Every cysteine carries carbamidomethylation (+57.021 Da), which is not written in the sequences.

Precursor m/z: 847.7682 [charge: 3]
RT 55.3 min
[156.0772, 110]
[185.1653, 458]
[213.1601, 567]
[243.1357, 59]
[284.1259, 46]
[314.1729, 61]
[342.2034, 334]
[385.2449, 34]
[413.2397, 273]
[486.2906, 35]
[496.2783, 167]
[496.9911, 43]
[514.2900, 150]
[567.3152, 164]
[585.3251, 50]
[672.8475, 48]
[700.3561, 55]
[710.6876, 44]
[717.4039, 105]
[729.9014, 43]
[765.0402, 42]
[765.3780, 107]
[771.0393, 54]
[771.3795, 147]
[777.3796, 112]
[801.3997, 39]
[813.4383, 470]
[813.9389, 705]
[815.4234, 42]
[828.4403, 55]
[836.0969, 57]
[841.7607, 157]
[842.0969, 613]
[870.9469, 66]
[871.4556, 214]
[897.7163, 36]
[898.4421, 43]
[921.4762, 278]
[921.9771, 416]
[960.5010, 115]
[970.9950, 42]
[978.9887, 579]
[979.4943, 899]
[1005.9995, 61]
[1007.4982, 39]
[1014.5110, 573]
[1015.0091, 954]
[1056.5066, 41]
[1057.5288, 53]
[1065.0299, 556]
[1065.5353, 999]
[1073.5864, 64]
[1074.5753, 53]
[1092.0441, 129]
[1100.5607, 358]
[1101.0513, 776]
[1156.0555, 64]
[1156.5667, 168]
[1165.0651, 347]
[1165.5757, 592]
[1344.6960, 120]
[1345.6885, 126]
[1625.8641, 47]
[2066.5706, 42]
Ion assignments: 156.0772 [y1 +H], 717.4039 [y6], 960.5010 [y8 +DQ], 1073.5864 [y9 +L], 1344.6960 [y12 +GDV], 672.8475 [y12++], 1625.8641 [y15 +PAL], 813.4383 [y15++], 870.9469 [y16++ +D], 921.4762 [y17++ +T], 978.9887 [y18++ +D], 1014.5110 [y19++ +A], 1065.0299 [y20++ +T], 1100.5607 [y21++ +A], 1165.0651 [y22++ +E], 213.1601 [b2 +VL], 342.2034 [b3 +E], 413.2397 [b4 +A], 514.2900 [b5 +T], 585.3251 [b6 +A], 700.3561 [b7 +D], 801.3997 [b8 +T], 828.4403 [y7-NH3], 1005.9995 [y19-NH3++], 1056.5066 [y20-NH3++], 1092.0441 [y21-NH3++], 1156.0555 [y22-H2O++], 1156.5667 [y22-NH3++], 496.2783 [b5-H2O], 567.3152 [b6-H2O], 185.1653 [a2], 385.2449 [a4], 486.2906 [a5], 841.7607 [parent-H2O+++], 842.0969 [parent-NH3+++], 243.1357 [internal LE], 284.1259 [internal DPA], 314.1729 [internal LEA], 813.9389 [y15++ isotope], 921.9771 [y17++ isotope], 979.4943 [y18++ isotope], 1015.0091 [y19++ isotope], 1065.5353 [y20++ isotope], 1165.5757 [y22++ isotope], 1345.6885 [y12 isotope]
Candidate: VLEATADTDPALGDVLDQPLHTLH
Probability: 99%
Modifications: none | Formula: C111H177N29O39 | Monoisotopic mass: 2540.2758 Da | Share of listed intensity explained: 86% | Backbone bonds with an ion: 13 of 23

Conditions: The material is from Homo sapiens. Precursor fragmentation: HCD.